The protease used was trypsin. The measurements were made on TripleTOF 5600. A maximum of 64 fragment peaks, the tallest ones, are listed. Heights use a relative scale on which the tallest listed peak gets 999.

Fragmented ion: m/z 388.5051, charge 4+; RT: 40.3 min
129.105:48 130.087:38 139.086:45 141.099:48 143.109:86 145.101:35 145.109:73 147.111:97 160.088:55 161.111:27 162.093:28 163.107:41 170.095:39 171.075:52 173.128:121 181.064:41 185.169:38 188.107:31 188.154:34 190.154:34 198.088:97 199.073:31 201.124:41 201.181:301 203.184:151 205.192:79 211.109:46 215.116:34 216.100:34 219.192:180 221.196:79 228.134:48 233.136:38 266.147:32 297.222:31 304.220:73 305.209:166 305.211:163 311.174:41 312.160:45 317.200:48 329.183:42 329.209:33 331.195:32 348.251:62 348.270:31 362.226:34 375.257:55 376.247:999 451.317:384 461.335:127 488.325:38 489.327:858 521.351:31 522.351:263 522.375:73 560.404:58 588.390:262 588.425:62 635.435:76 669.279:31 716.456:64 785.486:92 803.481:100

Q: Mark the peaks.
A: 451.317 is y1 | 522.351 is y2 | 635.435 is y3 | 588.390 is y8^2 | 376.247 is b1 | 489.327 is b2 | 716.456 is b4 | 803.481 is b5 | 785.486 is b5-H2O | 348.251 is a1 | 461.335 is a2 | 560.404 is a3 | 173.128 is int. SL-CO | 201.124 is int. SL | 228.134 is int. VQ | 305.211 is cleaved tag

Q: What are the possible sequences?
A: [iTRAQ8plex]-ALVQSLLAK[iTRAQ8plex], confident